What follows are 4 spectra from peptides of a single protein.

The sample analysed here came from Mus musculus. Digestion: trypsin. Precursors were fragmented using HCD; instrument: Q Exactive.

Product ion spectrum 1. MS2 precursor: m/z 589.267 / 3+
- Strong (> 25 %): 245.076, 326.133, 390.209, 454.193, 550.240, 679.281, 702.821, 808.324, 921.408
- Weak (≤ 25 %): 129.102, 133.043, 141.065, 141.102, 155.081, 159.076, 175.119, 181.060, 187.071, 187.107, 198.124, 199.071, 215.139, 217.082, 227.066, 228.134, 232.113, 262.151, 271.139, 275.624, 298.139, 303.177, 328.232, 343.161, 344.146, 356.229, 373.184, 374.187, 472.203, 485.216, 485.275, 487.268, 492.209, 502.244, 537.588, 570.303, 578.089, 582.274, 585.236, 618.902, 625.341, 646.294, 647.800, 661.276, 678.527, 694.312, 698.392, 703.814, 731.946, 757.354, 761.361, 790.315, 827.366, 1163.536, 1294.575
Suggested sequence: EDVQMK[GG]LEEC[Carbamidomethyl]SQR (high)
Ions assigned:
immonium C(cam)	133.043
y1	175.119
a2	217.082
b2-H2O	227.066
int VQ	228.134
b2	245.076
y4++	275.624
y2	303.177
b3-H2O	326.133
int K[GG]L-CO	328.232
int DVQ	343.161
b3	344.146
int K[GG]L	356.229
y3-NH3	373.184
int MK[GG]	374.187
y3	390.209
b4-H2O	454.193
b4	472.203
int MK[GG]L	487.268
int QMK[GG]	502.244
y4	550.240
y8++	582.274
b5-H2O	585.236
y9++	647.800
y5-H2O	661.276
y5	679.281
y10-H2O++	702.821
y11++	761.361
y6-H2O	790.315
y6	808.324
b6-H2O	827.366
y7	921.408
y8	1163.536
y9	1294.575

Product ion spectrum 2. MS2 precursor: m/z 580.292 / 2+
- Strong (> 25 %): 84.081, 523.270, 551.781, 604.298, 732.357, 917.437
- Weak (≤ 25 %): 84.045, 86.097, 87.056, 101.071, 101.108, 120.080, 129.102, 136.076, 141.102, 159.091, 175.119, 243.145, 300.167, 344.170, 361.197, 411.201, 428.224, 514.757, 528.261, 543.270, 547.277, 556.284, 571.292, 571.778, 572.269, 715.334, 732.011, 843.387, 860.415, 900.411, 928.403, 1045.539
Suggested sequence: K[GG]GQQGWWR (high)
Ions assigned:
immonium Q-NH3	84.045
immonium Q	101.071
immonium W	159.091
y1	175.119
b2	300.167
y2-NH3	344.170
y2	361.197
b3-NH3	411.201
b3	428.224
y3	547.277
b4	556.284
p-NH3++	571.778
y4	604.298
y5-NH3	715.334
y5	732.357
y6-NH3	843.387
y6	860.415
y7-NH3	900.411
y7	917.437

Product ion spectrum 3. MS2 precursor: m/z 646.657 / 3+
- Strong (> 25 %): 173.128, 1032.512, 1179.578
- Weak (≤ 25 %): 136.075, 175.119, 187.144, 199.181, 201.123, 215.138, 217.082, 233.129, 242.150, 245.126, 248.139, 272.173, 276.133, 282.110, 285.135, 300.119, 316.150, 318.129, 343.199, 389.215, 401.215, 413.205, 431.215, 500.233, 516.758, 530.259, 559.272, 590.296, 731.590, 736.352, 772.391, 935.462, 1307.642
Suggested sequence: SLDTTLQFPYK[GG]EPER (high)
Ions assigned:
immonium Y	136.075
a2	173.128
y1	175.119
int TL-CO	187.144
b2	201.123
int TL	215.138
int DT	217.082
int LQ	242.150
int FP	245.126
int QF-CO	248.139
int QF	276.133
int DTT-H2O	300.119
b3	316.150
int DTT	318.129
int TLQ	343.199
y3	401.215
int LDTT	431.215
b5-H2O	500.233
y7++	516.758
y4	530.259
y8++	590.296
y5	772.391
y6	935.462
y7	1032.512
y8	1179.578
y9	1307.642

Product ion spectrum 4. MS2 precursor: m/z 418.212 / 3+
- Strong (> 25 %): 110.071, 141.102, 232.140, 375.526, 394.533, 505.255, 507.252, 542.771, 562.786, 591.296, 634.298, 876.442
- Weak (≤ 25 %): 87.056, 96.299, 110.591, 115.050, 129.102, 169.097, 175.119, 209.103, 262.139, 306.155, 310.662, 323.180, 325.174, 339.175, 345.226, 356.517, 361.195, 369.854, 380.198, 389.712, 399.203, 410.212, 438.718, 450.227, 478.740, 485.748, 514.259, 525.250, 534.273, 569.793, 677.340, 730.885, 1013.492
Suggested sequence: APAHK[GG]EC[Carbamidomethyl]LGR (high)
Ions assigned:
immonium H	110.071
a2	141.102
b2	169.097
y1	175.119
int AH	209.103
y2	232.140
int PAH	306.155
y3	345.226
y9+++	394.533
y6++	438.718
y4	505.255
y7++	507.252
y8++	542.771
y9++	591.296
y5	634.298
int PAHK[GG]E	677.340
y6	876.442
y7	1013.492

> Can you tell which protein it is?
Proto-oncogene vav (Vav1, P27870).

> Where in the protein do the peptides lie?
EDVQMKLEECSQR (302-314), APAHKECLGR (551-560), SLDTTLQFPYKEPER (756-770), KGQQGWWR (815-822).

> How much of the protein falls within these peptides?
46 of 845 residues (5%).